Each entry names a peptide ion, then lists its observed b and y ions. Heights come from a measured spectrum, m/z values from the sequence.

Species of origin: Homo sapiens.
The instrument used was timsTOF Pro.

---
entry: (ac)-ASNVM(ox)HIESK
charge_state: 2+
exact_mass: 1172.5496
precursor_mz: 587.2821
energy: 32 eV
productMz: [363.187,476.271,561.234,698.293,811.377,1027.451]
RelativeIntensity: [1.000,0.918,0.653,0.786,0.755,0.326]
ann: ["y3","y4","b5","b6","b7","b9"]

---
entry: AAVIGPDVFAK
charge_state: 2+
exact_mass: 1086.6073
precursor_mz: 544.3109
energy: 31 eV
productMz: [355.234,365.218,464.287,579.314,676.366,733.388,846.472,945.540]
RelativeIntensity: [0.217,0.071,0.307,0.337,0.277,1.000,0.764,0.092]
ann: ["b4","y3","y4","y5","y6","y7","y8","y9"]

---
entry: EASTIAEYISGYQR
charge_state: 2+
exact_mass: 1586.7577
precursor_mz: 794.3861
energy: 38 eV
productMz: [288.119,389.167,466.241,502.251,523.262,573.288,610.294,702.330,723.378,865.394,886.442,978.478,1015.484,1065.510,1086.521,1199.605,1300.653,1387.685]
RelativeIntensity: [0.351,0.782,0.471,0.759,0.466,0.310,0.851,0.362,1.000,0.281,0.207,0.253,0.942,0.299,0.368,0.741,0.201,0.218]
ann: ["b3","b4","y3","b5","y4","b6","y5","b7","y6","b8","y7","b9","y8","b10","y9","y10","y11","y12"]

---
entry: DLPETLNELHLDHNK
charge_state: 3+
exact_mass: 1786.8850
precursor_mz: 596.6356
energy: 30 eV
productMz: [261.156,398.215,513.242,581.791,616.823,626.326,667.347,731.868,763.385,764.376,780.394,821.397,876.469,1005.511]
RelativeIntensity: [0.511,0.316,0.260,0.403,0.498,0.502,0.476,0.520,0.455,0.433,1.000,0.580,0.403,0.225]
ann: ["y2","y3","y4","b10 2+","y10 2+","y5","y11 2+","y12 2+","y6","b13 2+","y13 2+","b14 2+","y7","y8"]

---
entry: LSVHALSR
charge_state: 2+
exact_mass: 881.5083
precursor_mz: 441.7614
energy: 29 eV
productMz: [262.151,375.235,437.251,446.272,583.331,682.399,769.432]
RelativeIntensity: [1.000,0.669,0.620,0.818,0.694,0.537,0.223]
ann: ["y2","y3","b4","y4","y5","y6","y7"]

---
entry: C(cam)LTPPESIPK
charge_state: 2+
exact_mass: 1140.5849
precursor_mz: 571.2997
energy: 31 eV
productMz: [244.166,375.170,444.282,472.222,670.377,767.430,868.477]
RelativeIntensity: [0.426,0.306,0.091,0.316,0.488,1.000,0.302]
ann: ["y2","b3","y4","b4","y6","y7","y8"]

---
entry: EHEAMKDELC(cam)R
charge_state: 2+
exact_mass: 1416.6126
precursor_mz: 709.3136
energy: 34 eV
productMz: [396.151,467.188,577.276,598.229,692.303,820.398,951.439,970.393,1022.476,1151.518]
RelativeIntensity: [0.490,0.836,0.760,0.750,0.808,0.596,0.702,1.000,0.769,0.635]
ann: ["b3","b4","y4","b5","y5","y6","y7","b8","y8","y9"]

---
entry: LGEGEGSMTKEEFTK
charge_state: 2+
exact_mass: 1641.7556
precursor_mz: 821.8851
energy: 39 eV
productMz: [357.177,524.271,630.273,653.314,781.409,882.457,990.456,1013.497,1100.529,1157.551]
RelativeIntensity: [0.595,0.760,0.727,1.000,0.455,0.223,0.661,0.645,0.562,0.611]
ann: ["b4","y4","b7","y5","y6","y7","b10","y8","y9","y10"]

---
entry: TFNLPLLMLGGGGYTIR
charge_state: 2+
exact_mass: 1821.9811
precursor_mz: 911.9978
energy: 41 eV
productMz: [363.166,476.250,573.303,666.357,723.378,780.400,799.471,893.484,930.512,1024.524,1043.596,1157.639,1250.693,1347.745]
RelativeIntensity: [0.760,0.792,0.536,0.616,0.552,1.000,0.848,0.760,0.288,0.560,0.544,0.592,0.592,0.664]
ann: ["b3","b4","b5","y6","y7","y8","b7","y9","b8","y10","b9","b11","y12","y13"]

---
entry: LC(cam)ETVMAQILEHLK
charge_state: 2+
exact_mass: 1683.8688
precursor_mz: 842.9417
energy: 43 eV
productMz: [274.122,397.256,403.165,504.212,526.298,603.281,639.382,734.321,752.466,880.525,951.562,1046.501,1082.603,1181.671,1282.719,1411.761,1425.687]
RelativeIntensity: [0.708,0.335,1.000,0.518,0.683,0.311,0.598,0.360,0.299,0.646,0.659,0.792,0.415,0.390,0.354,0.469,0.384]
ann: ["b2","y3","b3","b4","y4","b5","y5","b6","y6","y7","y8","b9","y9","y10","y11","y12","b12"]

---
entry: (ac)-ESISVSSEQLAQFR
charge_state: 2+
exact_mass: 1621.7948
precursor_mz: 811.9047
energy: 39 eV
productMz: [259.092,322.187,372.177,450.246,459.209,521.283,558.277,634.367,645.309,732.341,762.426,891.468,978.500,1065.532,1164.601,1251.633]
RelativeIntensity: [0.520,0.301,0.349,0.310,0.441,0.389,0.341,0.354,0.585,0.375,1.000,0.306,0.594,0.882,0.266,0.245]
ann: ["b2","y2","b3","y3","b4","y4","b5","y5","b6","b7","y6","y7","y8","y9","y10","y11"]

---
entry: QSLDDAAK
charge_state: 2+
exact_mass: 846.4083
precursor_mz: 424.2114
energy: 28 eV
productMz: [289.187,404.214,519.241,632.325,719.357]
RelativeIntensity: [0.655,0.855,0.800,0.821,1.000]
ann: ["y3","y4","y5","y6","y7"]

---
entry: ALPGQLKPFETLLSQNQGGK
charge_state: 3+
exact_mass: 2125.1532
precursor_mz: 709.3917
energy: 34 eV
productMz: [195.111,359.678,389.214,416.220,467.261,472.762,503.257,580.345,587.807,631.316,648.372,704.914,708.440,709.867,718.348,773.915,812.459,830.457,831.432,869.480,894.486,922.997,944.516,971.523,1045.564,1081.604,1174.606,1182.652,1295.736,1321.675,1418.727,1546.822]
RelativeIntensity: [0.229,0.259,0.114,0.153,0.106,0.124,0.097,0.124,0.060,0.088,0.115,0.175,0.109,0.199,1.000,0.151,0.079,0.163,0.983,0.099,0.133,0.090,0.115,0.445,0.100,0.078,0.106,0.175,0.105,0.063,0.099,0.108]
ann: ["y4 2+","y7 2+","y4","y8 2+","b5","y9 2+","y5","b6","y11 2+","y6","b12 2+","b13 2+","b7","y13 2+","y7","y14 2+","b15 2+","y15 2+","y8","b16 2+","y16 2+","y17 2+","y9","y18 2+","y10","b10","y11","b11","b12","y12","y13","y14"]

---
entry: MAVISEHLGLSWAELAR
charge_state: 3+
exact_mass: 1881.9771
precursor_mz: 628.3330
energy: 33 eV
productMz: [302.153,488.283,559.320,626.844,734.881,745.399,791.423,832.431,876.476,938.476,1002.537,1051.560,1115.621,1252.680,1468.754]
RelativeIntensity: [0.774,0.496,0.744,0.669,1.000,0.241,0.692,0.692,0.834,0.384,0.542,0.526,0.489,0.203,0.188]
ann: ["b3","y4","y5","y11 2+","y13 2+","y6","y14 2+","y7","y16 2+","b9","y9","b10","y10","y11","y13"]